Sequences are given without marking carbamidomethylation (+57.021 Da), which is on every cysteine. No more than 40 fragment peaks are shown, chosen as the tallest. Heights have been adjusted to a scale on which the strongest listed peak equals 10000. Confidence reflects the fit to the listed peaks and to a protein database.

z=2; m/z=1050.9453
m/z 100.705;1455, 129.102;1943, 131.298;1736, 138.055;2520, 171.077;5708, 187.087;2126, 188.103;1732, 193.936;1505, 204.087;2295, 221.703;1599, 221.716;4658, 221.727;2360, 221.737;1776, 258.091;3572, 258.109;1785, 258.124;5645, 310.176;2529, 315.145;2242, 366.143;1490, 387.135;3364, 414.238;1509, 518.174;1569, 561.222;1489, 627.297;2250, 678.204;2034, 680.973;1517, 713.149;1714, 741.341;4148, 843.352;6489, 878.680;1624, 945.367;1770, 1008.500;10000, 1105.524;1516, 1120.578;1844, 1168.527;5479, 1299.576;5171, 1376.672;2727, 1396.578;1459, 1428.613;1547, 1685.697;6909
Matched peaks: 310.176 y(2) | 627.297 y(5) | 741.341 y(6) | 1008.500 y(9) | 1168.527 y(10) | 1299.576 y(11) | 1428.613 y(12) | 1685.697 y(14) | 843.352 y(14)^2 | 258.124 b(2) | 315.145 b(3) | 129.102 y(1)-18 | 258.091 int(PC) | 387.135 int(PCE) | 518.174 int(PCEM) | 678.204 int(PCEMC)
Top candidate: AWGTPCEMCPAVNTSEYK
Reliability: firm, 99%
Close rivals: none
Modifications: only the fixed ones | Formula: C89H133N23O30S3 | Precursor neutral mass: 2099.876 Da

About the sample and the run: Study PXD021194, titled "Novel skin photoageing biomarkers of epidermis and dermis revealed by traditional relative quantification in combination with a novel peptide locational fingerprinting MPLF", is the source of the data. Organism(s): Homo sapiens. Peptides were generated by digestion with trypsin. Spectrometer: Q Exactive.